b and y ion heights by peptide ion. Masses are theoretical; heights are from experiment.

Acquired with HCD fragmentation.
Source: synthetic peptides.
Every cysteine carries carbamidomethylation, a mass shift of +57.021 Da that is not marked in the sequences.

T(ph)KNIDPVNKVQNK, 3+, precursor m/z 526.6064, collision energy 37
147.113=0.15 = y(1)
195.111=0.18 = y(3)++
261.156=0.31 = y(2)
308.692=0.06 = y(5)++
365.714=0.15 = y(6)++
389.214=0.26 = y(3)
415.248=0.06 = y(7)++
463.775=1.00 = y(8)++
488.283=0.62 = y(4)
521.288=0.19 = y(9)++
577.830=0.06 = y(10)++
616.378=0.29 = y(5)
634.852=0.13 = y(11)++
698.899=0.05 = y(12)++
730.421=0.92 = y(6)
829.489=0.17 = y(7)
926.542=0.37 = y(8)
1041.569=0.12 = y(9)

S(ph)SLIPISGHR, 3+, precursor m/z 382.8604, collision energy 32
156.593=0.02 = y(2)++
175.119=0.19 = y(1)
185.103=0.02 = y(3)++
228.619=0.04 = y(4)++
255.038=0.02 = b(2)
312.178=0.04 = y(2)
333.688=0.17 = y(6)++
368.122=0.03 = b(3)
369.199=0.17 = y(3)
390.230=0.08 = y(7)++
456.231=1.00 = y(4)
481.206=0.04 = b(4)
569.315=0.17 = y(5)
666.368=0.31 = y(6)

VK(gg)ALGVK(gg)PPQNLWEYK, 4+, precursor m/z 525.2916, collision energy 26
147.113=0.12 = y(1)
310.176=0.24 = y(2)
341.210=0.04 = b(8)+++
341.716=0.04 = b(6)++
342.214=0.13 = b(2)
369.695=0.07 = y(5)++
413.251=0.14 = b(3)
439.219=0.14 = y(3)
454.261=0.07 = b(11)+++
462.785=0.44 = b(7)++
505.937=0.03 = y(11)+++
511.311=0.10 = b(8)++
524.944=0.47 = y(12)+++
526.335=0.17 = b(4)
539.272=0.08 = y(8)++
559.838=0.11 = b(9)++
583.356=0.43 = b(5)
587.798=0.89 = y(9)++
623.867=0.24 = b(10)++
625.298=1.00 = y(4)
680.888=0.62 = b(11)++
682.425=0.41 = b(6)
708.867=0.71 = y(10)++
737.430=0.11 = b(12)++
738.382=0.25 = y(5)
852.425=0.43 = y(6)
924.562=0.11 = b(7)
1174.589=0.15 = y(9)

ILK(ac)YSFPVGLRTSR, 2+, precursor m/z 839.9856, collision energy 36
175.119=0.60 = y(1)
227.175=0.13 = b(2)
363.199=0.11 = y(3)
397.281=1.00 = b(3)
443.267=0.38 = y(8)++
560.317=0.09 = y(10)++
641.849=0.08 = y(11)++
689.405=0.08 = y(6)
726.902=0.62 = y(12)++
783.444=0.42 = y(13)++
885.526=0.45 = y(8)
1119.627=0.28 = y(10)
1282.690=0.21 = y(11)

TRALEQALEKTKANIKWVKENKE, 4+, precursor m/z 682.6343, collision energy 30
148.060=0.78 = y(1)
276.155=0.11 = y(2)
350.193=0.22 = b(6)++
385.711=0.22 = b(7)++
466.745=0.22 = y(7)++
571.320=0.22 = b(5)
599.351=1.00 = b(16)+++
647.336=0.22 = y(5)
661.378=0.33 = b(17)+++
694.400=0.22 = b(18)+++
699.378=0.11 = b(6)
720.912=0.11 = b(13)++
746.404=0.22 = y(6)
770.416=0.44 = b(7)
794.446=0.22 = y(13)++
818.127=0.11 = b(21)+++
834.476=0.22 = b(15)++
858.494=0.22 = y(14)++
883.500=0.22 = b(8)
898.523=0.22 = b(16)++
923.015=0.11 = y(15)++
932.484=0.44 = y(7)
1012.542=0.11 = b(9)

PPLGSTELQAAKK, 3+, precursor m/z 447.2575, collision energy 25
147.113=0.10 = y(1)
195.113=0.02 = b(2)
209.145=0.03 = y(4)++
273.174=0.08 = y(5)++
275.208=0.06 = y(2)
308.197=0.03 = b(3)
329.716=0.24 = y(6)++
346.245=0.15 = y(3)
365.218=0.03 = b(4)
394.237=0.02 = y(7)++
417.282=0.60 = y(4)
444.761=0.02 = y(8)++
452.250=0.09 = b(5)
488.277=0.01 = y(9)++
516.788=0.09 = y(10)++
545.341=0.48 = y(5)
553.298=0.18 = b(6)
573.330=0.15 = y(11)++
621.856=0.88 = y(12)++
658.425=0.22 = y(6)
682.341=1.00 = b(7)
787.467=0.04 = y(7)
795.425=0.26 = b(8)
888.515=0.01 = y(8)
923.483=0.03 = b(9)
994.520=0.01 = b(10)
1032.568=0.05 = y(10)
1065.557=0.02 = b(11)

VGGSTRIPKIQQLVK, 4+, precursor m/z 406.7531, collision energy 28
147.113=0.09 = y(1)
157.097=0.02 = b(2)
246.181=0.03 = y(2)
364.737=0.02 = y(6)++
470.965=0.02 = y(12)+++
477.311=0.02 = y(8)++
487.324=0.02 = y(4)
489.972=0.13 = y(13)+++
508.979=1.00 = y(14)+++
615.382=0.04 = y(5)
633.370=0.01 = b(12)++
662.427=0.01 = y(11)++
689.912=0.03 = b(13)++
705.943=0.02 = y(12)++
728.466=0.04 = y(6)

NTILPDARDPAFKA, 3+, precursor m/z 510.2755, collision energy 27
216.098=0.32 = b(2)
218.150=0.11 = y(2)
329.182=0.14 = b(3)
365.218=0.05 = y(3)
402.722=0.02 = y(7)++
438.240=0.54 = y(8)++
442.266=0.03 = b(4)
495.754=0.02 = y(9)++
533.308=0.30 = y(5)
544.280=1.00 = y(10)++
582.804=0.01 = b(11)++
600.822=0.81 = y(11)++
657.364=0.59 = y(12)++
707.888=0.06 = y(13)++
875.473=0.02 = y(8)
990.500=0.02 = y(9)
1087.553=0.12 = y(10)

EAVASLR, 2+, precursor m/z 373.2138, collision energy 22
175.119=0.04 = y(1)
201.087=0.13 = b(2)
223.640=0.04 = y(4)++
273.174=0.16 = y(5)++
288.203=0.08 = y(2)
300.155=0.02 = b(3)
375.235=0.41 = y(3)
446.272=1.00 = y(4)
545.341=0.30 = y(5)
616.378=0.03 = y(6)

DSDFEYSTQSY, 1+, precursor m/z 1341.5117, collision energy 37
182.081=0.17 = y(1)
203.066=0.27 = b(2)
269.113=0.06 = y(2)
318.093=1.00 = b(3)
465.162=0.20 = b(4)
594.204=0.17 = b(5)
757.268=0.03 = b(6)

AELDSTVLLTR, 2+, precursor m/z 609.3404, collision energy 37
175.119=0.22 = y(1)
201.087=0.99 = b(2)
276.167=0.18 = y(2)
314.171=0.05 = b(3)
389.251=0.25 = y(3)
429.198=0.04 = b(4)
502.335=0.50 = y(4)
601.403=0.39 = y(5)
702.451=0.32 = y(6)
789.483=0.94 = y(7)
904.510=1.00 = y(8)
1017.594=0.62 = y(9)
1146.636=0.02 = y(10)

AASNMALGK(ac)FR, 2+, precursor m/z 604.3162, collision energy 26
143.081=0.13 = b(2)
175.119=0.05 = y(1)
230.114=0.07 = b(3)
322.187=0.15 = y(2)
344.156=0.09 = b(4)
432.742=0.02 = y(7)++
475.197=0.18 = b(5)
489.763=0.02 = y(8)++
492.293=0.09 = y(3)
517.260=0.02 = b(10)++
533.279=0.07 = y(9)++
546.234=0.08 = b(6)
549.314=0.93 = y(4)
659.318=0.05 = b(7)
662.398=0.82 = y(5)
733.436=1.00 = y(6)
864.476=0.29 = y(7)
978.519=0.13 = y(8)
1065.551=0.17 = y(9)

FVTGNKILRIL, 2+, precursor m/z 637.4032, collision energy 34
132.102=0.02 = y(1)
245.186=0.02 = y(2)
247.144=0.43 = b(2)
348.192=0.07 = b(3)
378.279=0.03 = y(6)++
401.287=0.17 = y(3)
405.213=0.02 = b(4)
435.300=0.07 = y(7)++
463.811=0.12 = y(8)++
514.335=0.71 = y(9)++
515.314=0.19 = b(9)++
519.256=0.01 = b(5)
563.869=0.20 = y(10)++
571.856=0.06 = b(10)++
627.455=0.45 = y(5)
647.351=0.02 = b(6)
755.550=0.22 = y(6)
760.435=0.04 = b(7)
869.593=0.14 = y(7)
873.519=0.01 = b(8)
926.615=0.38 = y(8)
1027.662=1.00 = y(9)
1126.731=0.04 = y(10)

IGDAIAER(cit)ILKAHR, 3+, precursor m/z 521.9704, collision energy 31
171.113=0.20 = b(2)
175.119=0.11 = y(1)
256.159=0.01 = y(4)++
286.140=0.22 = b(3)
312.178=0.07 = y(2)
357.177=0.19 = b(4)
369.243=0.03 = y(6)++
383.215=0.17 = y(3)
447.785=0.04 = y(7)++
470.261=0.03 = b(5)
511.310=0.14 = y(4)
512.307=0.13 = y(8)++
547.825=0.49 = y(9)++
604.367=0.26 = y(10)++
624.394=0.18 = y(5)
639.886=0.20 = y(11)++
695.396=0.05 = b(13)++
697.399=0.31 = y(12)++
725.910=1.00 = y(13)++
737.478=0.20 = y(6)
894.563=0.04 = y(7)
1023.606=0.04 = y(8)
1094.643=0.08 = y(9)